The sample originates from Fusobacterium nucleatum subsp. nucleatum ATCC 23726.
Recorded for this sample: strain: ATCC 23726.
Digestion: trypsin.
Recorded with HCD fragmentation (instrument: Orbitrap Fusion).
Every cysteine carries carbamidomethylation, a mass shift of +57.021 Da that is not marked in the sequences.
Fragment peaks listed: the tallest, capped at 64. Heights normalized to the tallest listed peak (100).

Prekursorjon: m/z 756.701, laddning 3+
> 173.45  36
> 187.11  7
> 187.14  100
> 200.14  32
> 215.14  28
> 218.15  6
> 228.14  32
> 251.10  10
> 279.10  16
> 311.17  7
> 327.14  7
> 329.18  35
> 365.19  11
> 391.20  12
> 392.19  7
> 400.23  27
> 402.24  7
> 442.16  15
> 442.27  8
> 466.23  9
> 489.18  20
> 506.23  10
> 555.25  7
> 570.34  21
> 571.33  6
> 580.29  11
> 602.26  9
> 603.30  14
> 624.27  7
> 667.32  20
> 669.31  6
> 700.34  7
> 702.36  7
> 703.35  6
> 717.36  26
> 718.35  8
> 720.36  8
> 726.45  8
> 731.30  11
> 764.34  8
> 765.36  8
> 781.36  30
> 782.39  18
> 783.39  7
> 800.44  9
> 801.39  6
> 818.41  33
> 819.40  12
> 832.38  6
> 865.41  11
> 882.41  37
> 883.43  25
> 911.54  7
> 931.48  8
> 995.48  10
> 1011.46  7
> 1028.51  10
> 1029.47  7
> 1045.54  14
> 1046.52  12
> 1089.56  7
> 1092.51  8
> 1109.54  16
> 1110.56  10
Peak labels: y2 +AK (218.15) | y3 +M[Oxidation] (365.19) | y4 +T (466.23) | y5 +N (580.29) | y6 +S (667.32) | y7 +N (781.36) | y8 +T (882.41) | y9 +L (995.48) | y10 +N (1109.54) | y14++ (832.38) | b2 +TI (215.14) | b3 +N (329.18) | b4 +L (442.27) | b6 +YD (720.36) | b7 +Y (883.43) | y2-H2O (200.14) | y4-CH4SO (402.24) | y7-CH4SO (717.36) | y7-NH3 (764.34) | y8-CH4SO (818.41) | y10-CH4SO (1045.54) | y10-NH3 (1092.51) | y11-NH3++ (603.30) | b3-H2O (311.17) | b6-H2O (702.36) | b6-NH3 (703.35) | b7-H2O (865.41) | b8-NH3 (1029.47) | a2 (187.14) | int. IN (228.14) | int. YD-CO (251.10) | int. YD (279.10) | int. YY (327.14) | int. NLY (391.20) | int. LYDY (555.25)
Candidates:
* TINLYDYYLNLTNSNTM[Oxidation]AK (firm, 99%)
Monoisotopic mass: 2267.0780 Da; Explained intensity: 66%; Source protein: Putative phage tail component domain protein (HMPREF0397_1336, D5RDQ1); Species: Fusobacterium nucleatum; Precursor neutral mass: 2267.081 Da